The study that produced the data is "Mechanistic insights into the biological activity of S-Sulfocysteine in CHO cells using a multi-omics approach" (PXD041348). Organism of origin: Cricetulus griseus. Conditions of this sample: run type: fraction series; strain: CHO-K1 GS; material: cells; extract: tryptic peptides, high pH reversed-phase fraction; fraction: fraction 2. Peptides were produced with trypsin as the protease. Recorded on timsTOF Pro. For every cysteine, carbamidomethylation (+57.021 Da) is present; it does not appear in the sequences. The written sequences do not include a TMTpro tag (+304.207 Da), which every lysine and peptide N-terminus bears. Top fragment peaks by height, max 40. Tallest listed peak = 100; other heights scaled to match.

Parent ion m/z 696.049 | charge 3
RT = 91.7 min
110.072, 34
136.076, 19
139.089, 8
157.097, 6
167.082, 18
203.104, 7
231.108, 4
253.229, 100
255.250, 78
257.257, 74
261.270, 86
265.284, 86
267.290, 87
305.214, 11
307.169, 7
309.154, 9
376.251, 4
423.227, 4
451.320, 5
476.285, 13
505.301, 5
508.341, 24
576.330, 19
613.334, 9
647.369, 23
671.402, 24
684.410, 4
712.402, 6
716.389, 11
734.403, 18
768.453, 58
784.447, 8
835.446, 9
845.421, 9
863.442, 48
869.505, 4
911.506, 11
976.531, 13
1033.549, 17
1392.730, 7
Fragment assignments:
- 136.076: imm(Y)
- 305.214: cleaved tag
- 376.251: b1
- 451.320: y1
- 508.341: y2
- 576.330: b3
- 647.369: b4
- 671.402: y3
- 716.389: b5-H2O
- 734.403: b5
- 768.453: y4
- 835.446: a6
- 863.442: b6
- 869.505: y5
- 976.531: b7
- 1033.549: b8
Peptide call: AEAASELGPSTPYGK
Chance of being right: 0.99
Mods: only the fixed ones | Elemental formula: C80[13C]14H150N18[15N]4O30 | Bond coverage: 12 of 14 | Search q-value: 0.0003 | Observed mass: 2085.125 Da | Peptide ends: one end was not made by the enzyme | Stretches of unproven order: E2-A3, P9-S10